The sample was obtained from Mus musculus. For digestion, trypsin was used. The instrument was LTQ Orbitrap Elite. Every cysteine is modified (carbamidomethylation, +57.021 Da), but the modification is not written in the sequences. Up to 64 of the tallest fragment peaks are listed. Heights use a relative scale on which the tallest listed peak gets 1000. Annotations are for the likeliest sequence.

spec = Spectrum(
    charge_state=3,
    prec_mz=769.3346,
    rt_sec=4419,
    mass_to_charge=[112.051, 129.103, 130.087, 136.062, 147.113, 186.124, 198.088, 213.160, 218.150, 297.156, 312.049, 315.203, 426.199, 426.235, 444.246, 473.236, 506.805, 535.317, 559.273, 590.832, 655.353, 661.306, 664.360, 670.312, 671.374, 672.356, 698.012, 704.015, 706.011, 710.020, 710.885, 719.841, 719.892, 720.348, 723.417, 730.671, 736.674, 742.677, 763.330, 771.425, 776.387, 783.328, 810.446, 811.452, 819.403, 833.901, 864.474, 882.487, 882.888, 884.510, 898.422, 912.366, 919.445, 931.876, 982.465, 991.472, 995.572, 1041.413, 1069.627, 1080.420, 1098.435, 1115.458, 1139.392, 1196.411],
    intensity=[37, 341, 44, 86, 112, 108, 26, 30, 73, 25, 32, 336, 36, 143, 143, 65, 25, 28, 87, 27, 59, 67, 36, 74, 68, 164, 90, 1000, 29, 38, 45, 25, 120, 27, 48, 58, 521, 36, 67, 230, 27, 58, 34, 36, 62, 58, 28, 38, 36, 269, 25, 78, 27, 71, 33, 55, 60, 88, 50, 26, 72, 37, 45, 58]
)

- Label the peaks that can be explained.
  129.103 is y1-H2O+, 130.087 is y1-NH3+, 147.113 is y1+, 186.124 is b2+, 213.160 is int(LV), 218.150 is y2+, 315.203 is y3+, 426.235 is y4-H2O+, 444.246 is y4+, 473.236 is b5+, 506.805 is y9++, 535.317 is y10++, 559.273 is y5+, 590.832 is y11-H2O++, 655.353 is y12-H2O++, 664.360 is y12++, 672.356 is y6+, 736.674 is precursor-H3PO4+++, 763.330 is precursor-H2O+++, 771.425 is y7+, 882.888 is b17-H3PO4++, 884.510 is y8+, 931.876 is b17++, 995.572 is y9-NH3+, 1069.627 is y10+, 1139.392 is b11-H3PO4+, 1196.411 is b12-H3PO4+

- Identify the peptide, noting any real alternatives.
  KGSAEGS(ph)S(ph)DEEGKLVIDEPAK (85%); or KGS(ph)AEGSS(ph)DEEGKLVIDEPAK (5%); or KGS(ph)AEGS(ph)SDEEGKLVIDEPAK (5%)
Positional isomers that this scan does not fully resolve.

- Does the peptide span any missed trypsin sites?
  The sequence shows 2: after K1 and K13.

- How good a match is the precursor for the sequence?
  Taking 769.3327 as the calculated m/z, the error equals +2.4 ppm.

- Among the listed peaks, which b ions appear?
  b2, b5 and b17.